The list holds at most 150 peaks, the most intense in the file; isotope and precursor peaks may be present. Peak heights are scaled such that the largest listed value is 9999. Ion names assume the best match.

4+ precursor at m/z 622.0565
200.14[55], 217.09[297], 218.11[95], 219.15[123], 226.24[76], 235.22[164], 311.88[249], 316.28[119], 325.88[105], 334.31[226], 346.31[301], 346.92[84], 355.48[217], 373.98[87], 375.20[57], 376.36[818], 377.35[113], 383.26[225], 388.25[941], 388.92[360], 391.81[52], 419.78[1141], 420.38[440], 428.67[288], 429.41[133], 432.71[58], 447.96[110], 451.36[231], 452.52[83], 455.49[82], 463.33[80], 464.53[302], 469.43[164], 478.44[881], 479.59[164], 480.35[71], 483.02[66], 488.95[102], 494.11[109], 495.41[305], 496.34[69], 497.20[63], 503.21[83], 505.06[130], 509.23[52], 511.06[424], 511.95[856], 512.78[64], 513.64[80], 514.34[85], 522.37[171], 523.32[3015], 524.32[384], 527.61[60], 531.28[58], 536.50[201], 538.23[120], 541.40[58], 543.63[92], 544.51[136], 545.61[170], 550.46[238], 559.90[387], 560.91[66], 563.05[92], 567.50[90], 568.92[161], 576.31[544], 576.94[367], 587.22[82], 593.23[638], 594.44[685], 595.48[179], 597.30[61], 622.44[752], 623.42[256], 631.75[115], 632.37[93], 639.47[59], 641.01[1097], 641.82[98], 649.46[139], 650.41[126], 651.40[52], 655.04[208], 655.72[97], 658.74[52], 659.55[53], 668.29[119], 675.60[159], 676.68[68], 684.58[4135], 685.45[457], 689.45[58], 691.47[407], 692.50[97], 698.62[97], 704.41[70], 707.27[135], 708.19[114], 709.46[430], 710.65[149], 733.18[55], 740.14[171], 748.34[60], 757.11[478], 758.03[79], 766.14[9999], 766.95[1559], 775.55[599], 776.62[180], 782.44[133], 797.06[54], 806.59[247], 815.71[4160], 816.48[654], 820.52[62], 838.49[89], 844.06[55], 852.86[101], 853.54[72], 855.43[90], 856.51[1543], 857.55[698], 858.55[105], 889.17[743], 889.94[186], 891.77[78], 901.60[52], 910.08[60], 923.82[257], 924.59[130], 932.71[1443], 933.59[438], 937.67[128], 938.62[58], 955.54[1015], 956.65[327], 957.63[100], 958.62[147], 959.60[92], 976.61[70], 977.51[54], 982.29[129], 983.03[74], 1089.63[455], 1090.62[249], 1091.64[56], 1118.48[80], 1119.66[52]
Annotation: 383.26 y6^2, 511.95 y9^2 +GAE, 576.31 y10^2 +E, 641.01 y11^2 +E, 684.58 y12^2 +S, 766.14 y13^2 +Y, 815.71 y14^2 +V, 889.17 y15^2 +M(+15.99), 932.71 y16^2 +S, 376.36 b1 +(+304.21)-A, 523.32 b2 +F, 709.46 b4 +VS, 856.51 b5 +M(+15.99), 955.54 b6 +V, 478.44 b6^2, 691.47 b4-H2O, 495.41 a2, 594.44 a3, 377.35 b1 M+1, 524.32 b2 M+1, 692.50 b4-H2O M+1, 710.65 b4 M+1, 857.55 b5 M+1, 956.65 b6 M+1
Rank 1: (+304.21)-AFVSM(+15.99)VYSEEGAEDRTFAR, probability 99%
Mods: an iTRAQ 8-plex tag on the N-terminus and oxidation on M5
Molecular formula: C101[13C]7H165N28[15N]O36S
Theoretical neutral mass: 2484.1898 Da
Precursor mass error: +2.9 ppm
Share of listed intensity explained: 60%
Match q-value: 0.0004
Residues the ladder does not order: G11-E13, D14-R19

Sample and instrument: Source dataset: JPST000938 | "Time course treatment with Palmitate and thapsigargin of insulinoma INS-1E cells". Organism of origin: Rattus rattus. Sample details: material: INS-1E insulinoma cells; strain: INS-1E. The peptides come from proteins digested with trypsin. The peptide ions were fragmented by CID; the mass spectrometer was LTQ Orbitrap Velos. Low-resolution MS/MS; allow 0.5 m/z on fragment masses.